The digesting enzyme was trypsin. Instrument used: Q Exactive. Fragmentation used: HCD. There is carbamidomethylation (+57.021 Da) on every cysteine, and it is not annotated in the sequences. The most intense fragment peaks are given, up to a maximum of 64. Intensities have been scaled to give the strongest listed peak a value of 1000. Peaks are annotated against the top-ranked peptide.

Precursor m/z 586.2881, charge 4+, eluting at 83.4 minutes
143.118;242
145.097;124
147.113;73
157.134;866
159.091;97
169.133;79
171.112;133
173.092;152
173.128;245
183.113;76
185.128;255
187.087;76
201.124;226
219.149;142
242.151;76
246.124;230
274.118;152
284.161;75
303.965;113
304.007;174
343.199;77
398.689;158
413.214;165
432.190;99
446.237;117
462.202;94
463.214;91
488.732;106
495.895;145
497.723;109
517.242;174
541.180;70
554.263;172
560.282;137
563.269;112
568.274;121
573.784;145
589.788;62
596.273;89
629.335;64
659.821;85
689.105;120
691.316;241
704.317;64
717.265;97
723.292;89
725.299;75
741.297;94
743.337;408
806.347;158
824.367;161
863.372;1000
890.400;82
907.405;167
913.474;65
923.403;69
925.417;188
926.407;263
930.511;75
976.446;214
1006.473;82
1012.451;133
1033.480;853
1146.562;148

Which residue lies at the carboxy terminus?
Lysine, i.e. K.

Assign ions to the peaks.
y1+ +K at 147.11, y3+ +HE at 413.21, y4+ +F at 560.28, y5+ +M at 691.32, y6+ +D at 806.35, y7+ +G at 863.37, y7++ at 432.19, y8+ +I at 976.45, y8++ at 488.73, y9+ +G at 1033.48, y9++ at 517.24, y10+ +I at 1146.56, y10++ at 573.78, y12++ +TA at 659.82, b2+ +AL at 185.13, b6+ at 725.30, b7+ +V at 824.37, b8+ +T at 925.42, b8++ at 463.21, b10++ +VT at 563.27, b8-H2O+ at 907.41, b9-H2O+ at 1006.47, b10-H2O++ at 554.26, b11-H2O++ at 589.79, a2+ at 157.13, internal IG-CO at 143.12, internal TA-CO at 145.10, internal IG at 171.11, internal TA at 173.09, internal VT-CO at 173.13, internal VT-H2O at 183.11, internal VT at 201.12, internal AIG at 242.15, internal TAIG at 343.20, internal CNHE at 541.18

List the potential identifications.
ALCNHEVTVTAIGIGDMFHEK
Certainty: 0.99

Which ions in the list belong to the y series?
y1, y3, y4, y5, y6, y7, y8, y9, y10 and y12.

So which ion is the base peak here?
The peak at m/z 863.372 is y7+: the last 7 residues (GDMFHEK), charge 1+.

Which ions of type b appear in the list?
b2, b6, b7, b8 and b10.